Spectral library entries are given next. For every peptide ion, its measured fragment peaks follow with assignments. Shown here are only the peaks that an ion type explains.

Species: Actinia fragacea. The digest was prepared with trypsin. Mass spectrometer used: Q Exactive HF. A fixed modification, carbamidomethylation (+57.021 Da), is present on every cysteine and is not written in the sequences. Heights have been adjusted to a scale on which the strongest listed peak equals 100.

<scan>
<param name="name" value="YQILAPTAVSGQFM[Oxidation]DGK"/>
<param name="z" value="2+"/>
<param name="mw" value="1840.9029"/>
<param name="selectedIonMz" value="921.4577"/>
<m_z>101.07 120.08 129.10 136.08 185.13 199.18 204.13 227.17 242.15 252.13 270.14 275.10 292.13 298.21 355.23 369.21 405.21 426.27 466.19 490.30 518.29 549.27 561.34 589.33 613.26 627.29 734.35 798.34 821.37 885.38 984.45 991.48 1055.47 1156.52 1157.52 1189.58 1235.57 1253.58 1260.61 1324.62 1373.70 1437.70 1550.77 1551.78</m_z>
<height>7 4 4 34 3 5 4 11 4 3 4 10 100 5 4 4 59 5 4 4 11 4 5 12 6 5 4 9 9 20 13 3 4 4 4 48 5 90 13 25 8 10 4 5</height>
<assignment>"imm. Q" "imm. F" "y1-H2O" "imm. Y" "int. LA" "int. IL-CO" "y2" "int. IL" "int. QI" "int. APT-H2O" "int. APT" "b2-NH3" "b2" "int. ILA" "int. QIL" "int. PTAV" "b3" "int. QILA" "y4" "a4" "b4" "y5-CH4SO" "a5" "b5" "y5" "y12^2" "y7-CH4SO" "y7" "y8-CH4SO" "y8" "y9" "y10-CH4SO" "y10" "y11" "y11 isotope" "y12-CH4SO" "y12-H2O" "y12" "y13-CH4SO" "y13" "y14-CH4SO" "y14" "y15" "y15 isotope"</assignment>
</scan>
Probability: 0.99

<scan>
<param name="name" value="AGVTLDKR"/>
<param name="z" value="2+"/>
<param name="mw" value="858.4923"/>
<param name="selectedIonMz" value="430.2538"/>
<m_z>101.07 129.07 175.12 200.14 228.13 258.14 303.21 311.17 316.69 329.18 366.22 385.73 394.73 418.24 421.25 531.32 632.38 731.44 788.46</m_z>
<height>12 13 27 5 21 6 94 5 45 7 13 6 27 25 5 31 100 14 12</height>
<assignment>"a2" "b2" "y1" "a3" "b3" "int. GVT" "y2" "b4-H2O" "y5^2" "b4" "y6^2" "y7-H2O^2" "y7^2" "y3" "prec-H2O^2" "y4" "y5" "y6" "y7"</assignment>
</scan>
Probability: 0.99

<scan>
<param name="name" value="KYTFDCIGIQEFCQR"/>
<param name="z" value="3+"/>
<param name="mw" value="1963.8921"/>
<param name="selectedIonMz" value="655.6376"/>
<m_z>101.07 102.05 120.08 133.04 136.08 143.12 171.11 175.12 242.15 258.11 276.06 286.15 303.18 305.64 425.19 446.18 463.21 593.25 610.27 739.32 815.34 849.37 850.35 867.37 900.42 928.42 957.45 967.43 980.46 985.44 1020.46 1037.48 1098.52</m_z>
<height>19 8 41 21 31 20 11 37 9 8 7 9 16 9 29 8 34 8 73 85 38 8 35 100 6 8 10 8 15 57 12 34 12</height>
<assignment>"imm. Q" "imm. E" "imm. F" "imm. C(cam)" "imm. Y" "int. IG-CO" "int. IG" "y1" "int. IQ" "int. QE" "int. DC" "y2-NH3" "y2" "y4^2" "y6-H2O^2" "y3-NH3" "y3" "y4-NH3" "y4" "y5" "b6" "y6-H2O" "y6-NH3" "y6" "a7" "b7" "a8" "b8-H2O" "y7" "b8" "y8-NH3" "y8" "b9"</assignment>
</scan>
Probability: 0.99

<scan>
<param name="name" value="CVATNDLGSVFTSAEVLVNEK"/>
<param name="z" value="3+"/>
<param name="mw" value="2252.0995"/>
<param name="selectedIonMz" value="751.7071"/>
<m_z>120.08 232.11 260.11 331.14 373.17 390.20 489.26 602.35 661.26 701.41 830.46 900.38 901.49 988.52 999.44 1089.57</m_z>
<height>100 50 20 15 13 52 34 48 22 19 26 21 23 32 21 25</height>
<assignment>"imm. F" "a2" "b2" "b3" "y3-NH3" "y3" "y4" "y5" "b6" "y6" "y7" "b9-H2O" "y8" "y9" "b10-H2O" "y10"</assignment>
</scan>
Probability: 0.99

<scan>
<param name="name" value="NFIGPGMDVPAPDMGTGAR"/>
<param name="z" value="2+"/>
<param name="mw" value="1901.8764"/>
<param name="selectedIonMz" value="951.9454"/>
<m_z>155.08 175.12 216.10 234.12 262.12 375.20 401.15 500.22 592.28 736.33 764.84 804.36 875.40 972.45 1071.52 1186.55 1471.66 1528.69 1641.76</m_z>
<height>5 3 3 22 25 10 13 5 13 6 3 13 4 100 20 15 15 23 3</height>
<assignment>"int. GP" "y1" "int. GTG" "a2" "b2" "b3" "int. PGMD" "int. PGMDV" "y6" "y15^2" "y16^2" "y8" "y9" "y10" "y11" "y12" "y15" "y16" "y17"</assignment>
</scan>
Probability: 0.99